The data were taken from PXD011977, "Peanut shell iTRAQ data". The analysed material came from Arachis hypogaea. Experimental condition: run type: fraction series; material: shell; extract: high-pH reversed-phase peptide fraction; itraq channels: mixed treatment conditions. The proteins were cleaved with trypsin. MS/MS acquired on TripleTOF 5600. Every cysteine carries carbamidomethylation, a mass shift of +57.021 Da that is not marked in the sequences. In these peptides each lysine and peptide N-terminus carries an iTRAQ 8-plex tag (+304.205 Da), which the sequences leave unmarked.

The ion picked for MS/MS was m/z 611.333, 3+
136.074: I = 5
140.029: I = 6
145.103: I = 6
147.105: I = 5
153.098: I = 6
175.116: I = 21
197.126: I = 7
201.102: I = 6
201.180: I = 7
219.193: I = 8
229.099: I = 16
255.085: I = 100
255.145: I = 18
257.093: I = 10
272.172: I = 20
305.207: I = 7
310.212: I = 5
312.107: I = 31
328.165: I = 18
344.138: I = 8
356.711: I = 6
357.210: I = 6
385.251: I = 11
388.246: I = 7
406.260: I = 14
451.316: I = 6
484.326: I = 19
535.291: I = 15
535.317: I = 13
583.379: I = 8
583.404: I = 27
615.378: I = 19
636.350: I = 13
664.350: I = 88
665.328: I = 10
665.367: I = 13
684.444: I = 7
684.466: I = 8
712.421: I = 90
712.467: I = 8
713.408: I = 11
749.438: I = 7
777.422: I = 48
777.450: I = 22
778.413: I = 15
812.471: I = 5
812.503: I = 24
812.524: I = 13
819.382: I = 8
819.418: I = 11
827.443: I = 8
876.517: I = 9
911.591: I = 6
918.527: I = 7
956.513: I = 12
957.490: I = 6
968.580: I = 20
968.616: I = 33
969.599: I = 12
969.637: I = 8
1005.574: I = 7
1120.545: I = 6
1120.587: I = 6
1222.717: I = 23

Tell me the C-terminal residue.
Residue: arginine (R).

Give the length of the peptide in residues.
The peptide is 13 residues long.

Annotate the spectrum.
y1 (175.116) | y2 (272.172) | y3 (385.251) | y4 (484.326) | y6 (712.421) | y6²⁺ (356.711) | y7 (827.443) | b1 (406.260) | b3 (664.350) | b4 (777.422) | b7 (1120.587) | y2-NH3 (255.145) | a3 (636.350) | a4 (749.438) | internal VIP (310.212)

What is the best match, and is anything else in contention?
TEEIVEDPMVIPR (0.99)

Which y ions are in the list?
y1, y2, y3, y4, y6 and y7.